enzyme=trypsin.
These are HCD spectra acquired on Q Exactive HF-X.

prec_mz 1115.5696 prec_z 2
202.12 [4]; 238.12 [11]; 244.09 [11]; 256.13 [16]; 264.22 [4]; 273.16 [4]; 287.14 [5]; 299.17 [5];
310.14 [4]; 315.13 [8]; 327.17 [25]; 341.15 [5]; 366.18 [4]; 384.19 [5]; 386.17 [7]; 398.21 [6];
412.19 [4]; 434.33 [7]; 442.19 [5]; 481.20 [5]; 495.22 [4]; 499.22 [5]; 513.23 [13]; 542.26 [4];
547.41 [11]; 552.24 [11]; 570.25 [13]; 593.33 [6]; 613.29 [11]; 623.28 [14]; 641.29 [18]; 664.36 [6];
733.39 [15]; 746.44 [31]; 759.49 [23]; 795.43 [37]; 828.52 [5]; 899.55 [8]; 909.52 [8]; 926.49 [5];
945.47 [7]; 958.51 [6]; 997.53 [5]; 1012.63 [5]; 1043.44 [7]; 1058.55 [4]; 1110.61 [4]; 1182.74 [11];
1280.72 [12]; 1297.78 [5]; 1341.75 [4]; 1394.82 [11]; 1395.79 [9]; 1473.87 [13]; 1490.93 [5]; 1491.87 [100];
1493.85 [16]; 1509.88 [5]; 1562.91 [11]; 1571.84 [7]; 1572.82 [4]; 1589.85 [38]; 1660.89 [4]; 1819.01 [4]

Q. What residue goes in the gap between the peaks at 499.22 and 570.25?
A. Gap: 71.03 | Match: alanine (A) | Residue mass: 71.04

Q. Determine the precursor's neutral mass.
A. With 1.00728 as the proton mass, (m/z − 1.00728) × 2 = 2229.125 Da.

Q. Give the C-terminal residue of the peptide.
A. The residue is lysine (K).

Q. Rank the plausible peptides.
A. ADGAPSAAPPDGLLAS[Phospho]PDLGLLK[Label:2H(4)] (almost certain, 99%)

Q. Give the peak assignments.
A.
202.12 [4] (n/a); 238.12 [11] (internal APS-H2O); 244.09 [11] (b3); 256.13 [16] (internal APS); 264.22 [4] (y2); 273.16 [4] (n/a); 287.14 [5] (a4); 299.17 [5] (n/a);
310.14 [4] (internal PPD); 315.13 [8] (b4); 327.17 [25] (internal APSA); 341.15 [5] (internal DGAP); 366.18 [4] (n/a); 384.19 [5] (n/a); 386.17 [7] (n/a); 398.21 [6] (n/a);
412.19 [4] (b5); 434.33 [7] (y4); 442.19 [5] (n/a); 481.20 [5] (b6-H2O); 495.22 [4] (n/a); 499.22 [5] (b6); 513.23 [13] (n/a); 542.26 [4] (a7);
547.41 [11] (y5); 552.24 [11] (b7-H2O); 570.25 [13] (b7); 593.33 [6] (internal PPDGLL); 613.29 [11] (a8); 623.28 [14] (b8-H2O); 641.29 [18] (b8); 664.36 [6] (n/a);
733.39 [15] (n/a); 746.44 [31] (y15-H3PO4^2); 759.49 [23] (y7); 795.43 [37] (y15^2); 828.52 [5] (y8-H3PO4); 899.55 [8] (y9-H3PO4); 909.52 [8] (y19-H3PO4^2); 926.49 [5] (y8);
945.47 [7] (n/a); 958.51 [6] (y19^2); 997.53 [5] (y9); 1012.63 [5] (y10-H3PO4); 1043.44 [7] (n/a); 1058.55 [4] (n/a); 1110.61 [4] (y10); 1182.74 [11] (y12-H3PO4);
1280.72 [12] (y12); 1297.78 [5] (y13-H3PO4); 1341.75 [4] (n/a); 1394.82 [11] (y14-H3PO4); 1395.79 [9] (n/a); 1473.87 [13] (n/a); 1490.93 [5] (n/a); 1491.87 [100] (y15-H3PO4);
1493.85 [16] (n/a); 1509.88 [5] (n/a); 1562.91 [11] (y16-H3PO4); 1571.84 [7] (y15-H2O); 1572.82 [4] (y15-NH3); 1589.85 [38] (y15); 1660.89 [4] (y16); 1819.01 [4] (n/a)

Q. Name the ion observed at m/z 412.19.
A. mz=412.19; ion=b5; description=the first 5 residues (ADGAP), charge 1+

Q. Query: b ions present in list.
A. b3, b4, b5, b6, b7 and b8.